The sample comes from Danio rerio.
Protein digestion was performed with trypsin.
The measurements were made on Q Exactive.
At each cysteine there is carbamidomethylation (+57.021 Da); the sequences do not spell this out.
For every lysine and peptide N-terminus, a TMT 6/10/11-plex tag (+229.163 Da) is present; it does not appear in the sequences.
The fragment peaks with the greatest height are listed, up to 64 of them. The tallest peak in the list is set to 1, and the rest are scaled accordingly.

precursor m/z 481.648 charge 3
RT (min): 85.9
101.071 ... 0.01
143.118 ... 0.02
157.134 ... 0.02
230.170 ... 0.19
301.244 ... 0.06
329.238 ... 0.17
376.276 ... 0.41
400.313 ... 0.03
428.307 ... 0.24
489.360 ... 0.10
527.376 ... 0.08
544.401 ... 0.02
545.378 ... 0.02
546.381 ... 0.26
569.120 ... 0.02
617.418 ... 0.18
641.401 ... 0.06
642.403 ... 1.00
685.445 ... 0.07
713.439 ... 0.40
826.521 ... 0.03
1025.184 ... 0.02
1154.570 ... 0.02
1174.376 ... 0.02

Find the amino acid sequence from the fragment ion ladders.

The precursor m/z of 481.648 at charge 3+ translates to a neutral mass of 1441.922 Da.

Take water plus a proton (19.018) as the start and read the y series from the C-terminus:
y1 376.276: +357.258 = K(+229.16)
y2 489.360: +113.084 = L/I
y3 546.381: +57.021 = G
y4 617.418: +71.037 = A
Intact peptide (MH+) less the final y ion: 825.51 = an open gap

Series: b; read from: N-terminus; start: a proton (1.007):
b1 329.238: +328.231 = V with the terminal +229.16
b2 428.307: +99.069 = V
b3 527.376: +99.069 = V
b4 642.403: +115.027 = D
b5 713.439: +71.036 = A
b6 826.521: +113.082 = L/I

VVVDALAGLK, calculated mass 1441.927 Da, is the peptide that was matched. The mass differences alone cannot distinguish L from I.

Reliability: 99%
Labelled peaks: 376.276 = y1; 489.360 = y2; 546.381 = y3; 617.418 = y4; 329.238 = b1; 428.307 = b2; 527.376 = b3; 642.403 = b4; 713.439 = b5; 826.521 = b6; 301.244 = a1; 400.313 = a2; 685.445 = a5; 230.170 = tag ion